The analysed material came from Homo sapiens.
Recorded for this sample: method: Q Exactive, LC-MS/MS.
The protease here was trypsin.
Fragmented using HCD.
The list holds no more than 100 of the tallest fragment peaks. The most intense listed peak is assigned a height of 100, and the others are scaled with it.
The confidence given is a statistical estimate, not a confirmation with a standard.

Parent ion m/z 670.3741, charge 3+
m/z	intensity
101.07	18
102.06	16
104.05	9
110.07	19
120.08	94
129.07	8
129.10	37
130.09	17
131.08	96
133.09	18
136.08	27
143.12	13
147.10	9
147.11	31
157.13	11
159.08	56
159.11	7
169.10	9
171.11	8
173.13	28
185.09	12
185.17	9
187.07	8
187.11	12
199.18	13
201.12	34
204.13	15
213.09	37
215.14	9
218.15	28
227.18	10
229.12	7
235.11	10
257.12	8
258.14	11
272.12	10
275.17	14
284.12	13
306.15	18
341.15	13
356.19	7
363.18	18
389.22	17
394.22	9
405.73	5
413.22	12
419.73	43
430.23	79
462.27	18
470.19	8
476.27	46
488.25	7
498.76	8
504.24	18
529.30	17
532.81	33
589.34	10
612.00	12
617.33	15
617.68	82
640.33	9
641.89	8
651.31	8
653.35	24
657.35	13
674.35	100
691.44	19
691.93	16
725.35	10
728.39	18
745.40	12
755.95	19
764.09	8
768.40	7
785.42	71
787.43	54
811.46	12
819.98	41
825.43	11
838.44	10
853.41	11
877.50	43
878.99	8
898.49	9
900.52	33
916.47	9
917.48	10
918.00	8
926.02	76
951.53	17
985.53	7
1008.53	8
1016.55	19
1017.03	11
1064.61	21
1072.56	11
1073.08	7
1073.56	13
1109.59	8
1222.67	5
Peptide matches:
1. SAPDQEVRILLLGLDNAGK (prob. 99%)
Mods: none
Chemical formula: C87H149N25O29
Calculated mass: 2008.0953 Da
Error: +2.6 ppm
Bonds covered: 16 of 18
From protein: ADP-ribosylation factor-like protein 3 (ARL3, P36405)
Taxon: Homo sapiens
Neutral mass: 2008.100 Da
Stretches of unproven order: S1-A2, R8-I9
Marked peaks: 101.07 = immonium Q; 102.06 = immonium E; 129.10 = y1-H2O; 130.09 = y1-NH3; 131.08 = a2; 147.11 = y1; 159.08 = b2; 187.11 = y2-NH3; 204.13 = y2; 258.14 = y3-NH3; 275.17 = y3; 284.12 = APD internal; 341.15 = PDQ internal; 389.22 = y4; 394.22 = y8²⁺; 470.19 = PDQE internal; 498.76 = b9²⁺; 504.24 = y5; 617.33 = y6; 617.68 = y17³⁺; 641.89 = y12²⁺; 674.35 = y7; 691.44 = y13²⁺; 755.95 = y14²⁺; 787.43 = y8; 811.46 = y15-NH3²⁺; 819.98 = y15²⁺; 877.50 = y16²⁺; 900.52 = y9; 926.02 = y17²⁺; 1109.59 = b10; 1222.67 = b11